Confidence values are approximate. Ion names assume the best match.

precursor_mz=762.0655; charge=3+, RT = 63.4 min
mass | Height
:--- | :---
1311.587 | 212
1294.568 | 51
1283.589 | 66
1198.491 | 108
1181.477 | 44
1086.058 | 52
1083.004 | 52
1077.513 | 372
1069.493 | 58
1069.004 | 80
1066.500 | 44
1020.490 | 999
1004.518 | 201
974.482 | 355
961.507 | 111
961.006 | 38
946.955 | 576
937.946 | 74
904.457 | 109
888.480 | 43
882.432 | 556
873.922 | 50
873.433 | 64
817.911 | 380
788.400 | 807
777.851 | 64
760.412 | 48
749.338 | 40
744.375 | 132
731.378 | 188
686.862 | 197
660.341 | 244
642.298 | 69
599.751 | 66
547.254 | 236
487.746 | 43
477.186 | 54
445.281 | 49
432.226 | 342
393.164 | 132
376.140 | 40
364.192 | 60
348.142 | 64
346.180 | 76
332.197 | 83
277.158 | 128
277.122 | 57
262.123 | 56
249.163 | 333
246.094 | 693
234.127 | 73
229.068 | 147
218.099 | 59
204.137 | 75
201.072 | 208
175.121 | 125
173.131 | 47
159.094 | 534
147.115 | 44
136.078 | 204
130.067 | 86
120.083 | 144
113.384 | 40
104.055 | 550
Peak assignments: 147.115 -> y1; 204.137 -> y2; 332.197 -> y3; 445.281 -> y4; 760.412 -> y6; 904.457 -> y15^2; 961.006 -> y16^2; 1004.518 -> y17^2; 1086.058 -> y18^2; 277.158 -> b2; 364.192 -> b3; 346.180 -> b3-H2O; 249.163 -> a2; 120.083 -> imm. F; 136.078 -> imm. Y; 159.094 -> imm. W
Proposed peptides:
  IYSITDEGKEFLQEWIQGK - 90%
Elemental formula: C105H158N24O33; Precursor error: +14.2 ppm; Share of listed intensity explained: 19%; Cleavages seen: 9 of 18; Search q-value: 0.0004; Stretches of unproven order: T5-Q13, E14-W15
Likely also present: MNFEEFDRELWGAIDQER, charge 3, m/z 762.36; its peaks: 175.121 -> y1; 246.094 -> b2; 393.164 -> b3; 432.226 -> y3; 547.254 -> y4; 660.341 -> y5; 731.378 -> y6; 788.400 -> y7; 974.482 -> y8; 1311.587 -> b10

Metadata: Experimental condition: material: bacterial cells; medium: meat simulation medium; time: exponential growth phase. Enzyme: trypsin. The instrument in this experiment was Q Exactive HF-X; ions were fragmented by HCD.